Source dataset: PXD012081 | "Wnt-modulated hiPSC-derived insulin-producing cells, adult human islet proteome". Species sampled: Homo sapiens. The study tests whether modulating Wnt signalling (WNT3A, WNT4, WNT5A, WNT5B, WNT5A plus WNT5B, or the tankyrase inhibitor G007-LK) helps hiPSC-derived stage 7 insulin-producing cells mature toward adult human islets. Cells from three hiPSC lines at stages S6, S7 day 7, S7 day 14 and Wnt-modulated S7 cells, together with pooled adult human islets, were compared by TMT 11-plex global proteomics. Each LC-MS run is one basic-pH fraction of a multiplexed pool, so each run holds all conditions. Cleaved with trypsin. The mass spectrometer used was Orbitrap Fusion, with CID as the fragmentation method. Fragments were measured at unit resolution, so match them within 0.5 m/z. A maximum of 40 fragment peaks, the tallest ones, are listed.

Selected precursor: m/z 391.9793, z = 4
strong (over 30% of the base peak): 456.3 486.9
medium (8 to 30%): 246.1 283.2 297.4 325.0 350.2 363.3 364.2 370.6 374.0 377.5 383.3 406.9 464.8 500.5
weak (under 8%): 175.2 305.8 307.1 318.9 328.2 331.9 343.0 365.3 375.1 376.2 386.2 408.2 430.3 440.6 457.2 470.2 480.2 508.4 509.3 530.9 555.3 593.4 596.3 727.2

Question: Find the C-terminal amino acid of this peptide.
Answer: Arginine, written R.

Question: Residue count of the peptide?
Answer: Length: 11 residues.

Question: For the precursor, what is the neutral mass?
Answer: (m/z − 1.00728) × 4 = 1563.888 Da.

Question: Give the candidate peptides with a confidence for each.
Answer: [+229.1629]-ILHC[+57.0215]LARPEAR (confident)

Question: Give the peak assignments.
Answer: 175.2 y1, 246.1 y2, 297.4 b3^2+, 325.0 y8^3+, 350.2 y6^2+, 370.6 y9^3+, 377.5 b4^2+, 406.9 y7^2+, 456.3 b2, 457.2 b2 isotope, 486.9 y8^2+, 555.3 y9^2+, 593.4 b3